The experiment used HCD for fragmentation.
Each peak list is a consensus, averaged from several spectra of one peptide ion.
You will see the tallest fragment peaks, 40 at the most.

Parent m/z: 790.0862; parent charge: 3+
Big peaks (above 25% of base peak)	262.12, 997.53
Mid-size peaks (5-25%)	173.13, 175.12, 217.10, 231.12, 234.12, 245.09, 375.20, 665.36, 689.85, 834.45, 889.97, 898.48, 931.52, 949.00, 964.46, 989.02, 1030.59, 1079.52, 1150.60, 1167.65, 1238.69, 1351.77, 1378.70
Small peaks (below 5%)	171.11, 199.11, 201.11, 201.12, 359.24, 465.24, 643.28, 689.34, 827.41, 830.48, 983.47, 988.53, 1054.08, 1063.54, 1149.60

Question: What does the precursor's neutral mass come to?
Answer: 2367.237 Da, which is the difference m/z − 1.00728 multiplied by 3.

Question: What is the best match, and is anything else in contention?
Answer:
- FNIPTQGC(cam)VLAHVTTQIEAIR [99%]

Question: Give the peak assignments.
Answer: 262.12 b2, 997.53 y18 2+, 931.52 y8, 1167.65 y10, 1238.69 y11, 245.09 b2-NH3, 1030.59 y9, 949.00 y17 2+, 665.36 y18 3+, 834.45 y15 2+, 1351.77 y12, 173.13 int. VT-CO, 234.12 a2, 375.20 b3, 175.12 y1, 898.48 y16 2+, 989.02 y18-NH3 2+, 889.97 y16-NH3 2+, 830.48 y7, 988.53 y18-H2O 2+, 171.11 int. PT-CO, 201.12 int. VT, 643.28 int. PTQGC(cam)V, 199.11 int. PT, 1054.08 y19 2+, 359.24 y3